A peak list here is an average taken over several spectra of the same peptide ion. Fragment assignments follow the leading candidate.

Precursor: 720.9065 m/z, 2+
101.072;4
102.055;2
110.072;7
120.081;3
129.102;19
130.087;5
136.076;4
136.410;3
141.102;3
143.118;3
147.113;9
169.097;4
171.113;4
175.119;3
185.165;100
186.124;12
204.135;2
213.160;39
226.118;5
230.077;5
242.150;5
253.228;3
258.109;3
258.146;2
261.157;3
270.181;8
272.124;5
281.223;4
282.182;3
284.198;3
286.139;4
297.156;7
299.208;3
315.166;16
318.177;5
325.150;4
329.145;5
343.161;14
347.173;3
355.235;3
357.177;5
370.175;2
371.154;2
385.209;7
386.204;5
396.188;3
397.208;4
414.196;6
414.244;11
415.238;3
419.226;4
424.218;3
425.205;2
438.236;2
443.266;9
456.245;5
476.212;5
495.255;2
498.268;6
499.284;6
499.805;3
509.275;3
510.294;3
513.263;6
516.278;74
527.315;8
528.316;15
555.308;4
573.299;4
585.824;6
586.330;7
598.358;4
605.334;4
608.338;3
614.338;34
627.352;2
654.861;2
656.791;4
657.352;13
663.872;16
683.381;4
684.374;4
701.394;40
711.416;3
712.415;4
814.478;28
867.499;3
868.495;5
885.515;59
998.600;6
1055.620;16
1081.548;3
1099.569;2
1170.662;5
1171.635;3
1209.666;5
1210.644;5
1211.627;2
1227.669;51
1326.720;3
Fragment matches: {"147.113": "y1 +K", "261.157": "y2 +N", "318.177": "y3 +G", "419.226": "y4 +T", "516.278": "y5 +P", "1171.635": "y11", "213.160": "b2 +IV", "270.181": "b3 +G", "385.209": "b4 +D", "555.308": "b6 +GI", "129.102": "y1-H2O", "130.087": "y1-NH3", "498.268": "y5-H2O", "684.374": "y6-H2O", "868.495": "y8-H2O", "1210.644": "y12-H2O", "1211.627": "y12-NH3", "424.218": "b5-H2O", "608.338": "b7-H2O", "185.165": "a2", "527.315": "a6", "230.077": "internal GDG", "242.150": "internal GIA", "272.124": "internal VGD", "286.139": "internal DGI", "329.145": "internal VGDG", "343.161": "internal GDGI", "355.235": "internal GIAI", "357.177": "internal DGIA", "370.175": "internal PTGN"}
Shortlist:
1. IVGDGIAIK[+58.0055]PTGNK: 99%
Calculated monoisotopic mass: 1439.7984 Da | Intensity explained: 41% | Cleavages seen: 9 of 13 | Organism: Escherichia coli

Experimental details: The sample analysed here came from Escherichia coli. Fragmentation | HCD.